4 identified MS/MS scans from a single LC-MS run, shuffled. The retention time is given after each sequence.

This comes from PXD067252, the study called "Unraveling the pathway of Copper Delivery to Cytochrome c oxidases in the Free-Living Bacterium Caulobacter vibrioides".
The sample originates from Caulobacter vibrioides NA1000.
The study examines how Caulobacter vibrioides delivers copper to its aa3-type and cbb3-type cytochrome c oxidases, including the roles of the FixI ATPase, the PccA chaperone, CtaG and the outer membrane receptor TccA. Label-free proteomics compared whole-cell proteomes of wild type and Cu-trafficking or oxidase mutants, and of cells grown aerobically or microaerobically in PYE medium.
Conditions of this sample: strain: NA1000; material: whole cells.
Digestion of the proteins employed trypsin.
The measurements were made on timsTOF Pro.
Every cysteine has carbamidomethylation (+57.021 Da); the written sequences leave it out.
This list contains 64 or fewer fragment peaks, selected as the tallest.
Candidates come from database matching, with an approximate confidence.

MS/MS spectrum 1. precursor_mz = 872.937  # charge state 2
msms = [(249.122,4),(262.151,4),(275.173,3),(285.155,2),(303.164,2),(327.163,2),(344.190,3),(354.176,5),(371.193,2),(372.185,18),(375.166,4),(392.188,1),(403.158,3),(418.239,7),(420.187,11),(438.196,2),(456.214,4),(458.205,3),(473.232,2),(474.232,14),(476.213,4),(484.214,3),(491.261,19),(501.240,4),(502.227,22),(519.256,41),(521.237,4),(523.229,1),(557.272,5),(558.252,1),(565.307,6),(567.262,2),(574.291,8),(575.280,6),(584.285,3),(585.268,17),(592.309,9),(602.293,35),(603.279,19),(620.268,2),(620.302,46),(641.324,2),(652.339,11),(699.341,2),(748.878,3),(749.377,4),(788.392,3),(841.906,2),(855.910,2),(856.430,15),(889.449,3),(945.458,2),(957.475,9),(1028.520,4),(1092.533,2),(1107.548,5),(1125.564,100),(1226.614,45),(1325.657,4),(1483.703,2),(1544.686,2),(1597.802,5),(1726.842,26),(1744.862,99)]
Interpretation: FTGNVTPATGFSFGVSR
Probability: 0.99
Explained peaks: {"1125.564": "y11", "1744.862": "prec", "620.302": "b6", "1226.614": "y12", "519.256": "b5", "602.293": "b6-H2O", "502.227": "b5-NH3", "603.279": "b6-NH3", "491.261": "a5", "372.185": "int TGNV", "856.430": "y8", "474.232": "int PATGF", "652.339": "y6", "420.187": "b4", "957.475": "y9", "592.309": "a6", "418.239": "y4", "565.307": "y5", "1597.802": "y16", "1107.548": "y11-H2O", "501.240": "b5-H2O", "249.122": "b2", "262.151": "y2", "1028.520": "y10", "749.377": "y15++ 13C", "748.878": "y15++", "344.190": "y3-NH3", "403.158": "b4-NH3", "788.392": "b8", "371.193": "int TPAT", "327.163": "int PATG", "699.341": "b7-H2O", "1483.703": "b15"}
Retention time: 38.3 min

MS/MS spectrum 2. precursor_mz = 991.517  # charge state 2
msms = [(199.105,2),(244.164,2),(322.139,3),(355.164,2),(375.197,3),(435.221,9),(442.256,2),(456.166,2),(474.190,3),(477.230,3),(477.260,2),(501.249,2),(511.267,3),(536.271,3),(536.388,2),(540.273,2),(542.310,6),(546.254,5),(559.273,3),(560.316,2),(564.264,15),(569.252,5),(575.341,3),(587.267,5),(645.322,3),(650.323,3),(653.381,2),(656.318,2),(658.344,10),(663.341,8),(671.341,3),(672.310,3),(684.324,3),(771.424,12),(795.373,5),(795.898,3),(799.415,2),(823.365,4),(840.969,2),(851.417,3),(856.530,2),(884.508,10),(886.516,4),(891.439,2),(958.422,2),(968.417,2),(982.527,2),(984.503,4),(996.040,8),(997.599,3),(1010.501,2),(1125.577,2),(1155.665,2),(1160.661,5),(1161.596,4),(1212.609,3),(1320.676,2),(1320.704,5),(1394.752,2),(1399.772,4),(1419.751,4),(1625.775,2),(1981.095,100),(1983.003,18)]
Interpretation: SSFLEVCYLLLNGELPK
Probability: 0.99
Explained peaks: {"564.264": "b5", "435.221": "b4", "663.341": "b6", "795.373": "a7", "546.254": "b5-H2O", "823.365": "b7", "322.139": "b3", "536.271": "a5", "1212.609": "b10", "645.322": "b6-H2O", "1625.775": "b14", "244.164": "y2", "982.527": "prec-H2O++", "968.417": "b8-H2O"}
Retention time: 45.8 min

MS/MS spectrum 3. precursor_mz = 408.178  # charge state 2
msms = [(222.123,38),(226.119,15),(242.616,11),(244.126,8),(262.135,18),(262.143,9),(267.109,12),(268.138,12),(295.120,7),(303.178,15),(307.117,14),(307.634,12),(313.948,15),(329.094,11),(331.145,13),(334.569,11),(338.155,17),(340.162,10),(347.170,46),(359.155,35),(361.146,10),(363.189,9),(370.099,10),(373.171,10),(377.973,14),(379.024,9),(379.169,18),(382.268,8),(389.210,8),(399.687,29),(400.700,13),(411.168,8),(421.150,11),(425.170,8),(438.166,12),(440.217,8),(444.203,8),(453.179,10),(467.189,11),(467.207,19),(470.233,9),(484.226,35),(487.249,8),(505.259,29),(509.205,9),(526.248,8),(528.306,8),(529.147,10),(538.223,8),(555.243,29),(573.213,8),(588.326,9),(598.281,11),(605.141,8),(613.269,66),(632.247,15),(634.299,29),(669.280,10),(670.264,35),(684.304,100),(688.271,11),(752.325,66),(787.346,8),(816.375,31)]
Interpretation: MAEHGDR
Probability: 0.98
Explained peaks: {"684.304": "y6", "613.269": "y5", "347.170": "y3", "484.226": "y4", "242.616": "y4++"}
Retention time: 1.6 min

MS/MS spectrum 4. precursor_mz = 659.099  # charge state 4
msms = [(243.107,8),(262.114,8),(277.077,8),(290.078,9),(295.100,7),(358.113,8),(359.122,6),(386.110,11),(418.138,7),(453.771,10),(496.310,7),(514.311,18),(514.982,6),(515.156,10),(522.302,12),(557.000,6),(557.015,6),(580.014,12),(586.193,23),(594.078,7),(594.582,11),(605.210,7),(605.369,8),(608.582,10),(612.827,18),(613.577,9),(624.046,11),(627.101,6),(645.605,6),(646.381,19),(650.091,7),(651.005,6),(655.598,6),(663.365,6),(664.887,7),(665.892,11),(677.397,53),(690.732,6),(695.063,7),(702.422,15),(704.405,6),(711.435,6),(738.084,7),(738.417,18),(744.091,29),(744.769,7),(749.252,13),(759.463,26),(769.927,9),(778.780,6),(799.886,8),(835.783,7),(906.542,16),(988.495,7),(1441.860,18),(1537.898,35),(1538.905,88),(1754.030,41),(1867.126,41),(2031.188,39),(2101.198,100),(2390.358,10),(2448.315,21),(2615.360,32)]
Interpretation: EGGCEAYISKPISVVHFLETIKR
Probability: 0.99
Explained peaks: {"2101.198": "y18", "1538.905": "y13", "677.397": "y17+++", "1754.030": "y15", "1867.126": "y16", "744.091": "y19+++", "759.463": "y6", "586.193": "b6-H2O", "646.381": "y5", "1441.860": "y12", "906.542": "y7", "749.252": "b7-H2O", "522.302": "y8++", "386.110": "b4-H2O", "453.771": "y7++", "515.156": "b5-H2O", "290.078": "int CE", "664.887": "y11++", "418.138": "int GCEA", "496.310": "int PISVV"}
Retention time: 45.5 min